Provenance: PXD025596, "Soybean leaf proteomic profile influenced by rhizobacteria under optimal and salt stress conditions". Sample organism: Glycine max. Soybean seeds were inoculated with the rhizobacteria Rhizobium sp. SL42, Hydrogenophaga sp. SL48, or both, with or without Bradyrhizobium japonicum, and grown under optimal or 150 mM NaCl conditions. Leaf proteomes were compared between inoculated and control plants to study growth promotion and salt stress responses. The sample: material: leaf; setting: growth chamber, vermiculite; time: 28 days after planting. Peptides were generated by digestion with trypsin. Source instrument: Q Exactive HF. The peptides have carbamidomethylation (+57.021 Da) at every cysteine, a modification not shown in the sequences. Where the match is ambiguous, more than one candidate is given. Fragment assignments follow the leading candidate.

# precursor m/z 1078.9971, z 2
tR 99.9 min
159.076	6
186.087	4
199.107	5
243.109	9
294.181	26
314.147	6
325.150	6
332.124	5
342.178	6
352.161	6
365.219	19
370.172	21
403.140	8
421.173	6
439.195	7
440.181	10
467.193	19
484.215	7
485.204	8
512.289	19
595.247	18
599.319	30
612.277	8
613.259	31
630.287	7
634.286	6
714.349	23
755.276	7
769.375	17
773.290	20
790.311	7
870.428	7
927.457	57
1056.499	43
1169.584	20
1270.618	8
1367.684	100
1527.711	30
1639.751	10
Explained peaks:
294.18 → y2
365.22 → y3
512.29 → y4
599.32 → y5
714.35 → y6
870.43 → y8
927.46 → y9
1056.50 → y10
1169.58 → y11
1270.62 → y12
1367.68 → y13
1527.71 → y14
159.08 → b2
630.29 → b7
790.31 → b8
370.17 → b5-H2O
484.22 → b6-H2O
485.20 → b6-NH3
612.28 → b7-H2O
613.26 → b7-NH3
773.29 → b8-NH3
186.09 → internal AN
199.11 → internal PT
243.11 → internal NQ
314.15 → internal ANQ
403.14 → internal NQC
421.17 → internal DSFA
Candidate: GTGTANQCPTIEGGVDSFAFK
Assignment confidence: 99%
Formula: C92H141N25O33S
Calculated monoisotopic mass: 2155.9844 Da
Mass error: -2.2 ppm
Intensity explained: 82%
Cleavages seen: 13 of 20
Order taken from the database: G1-T2, G3-Q7, G14-V15, F20-K21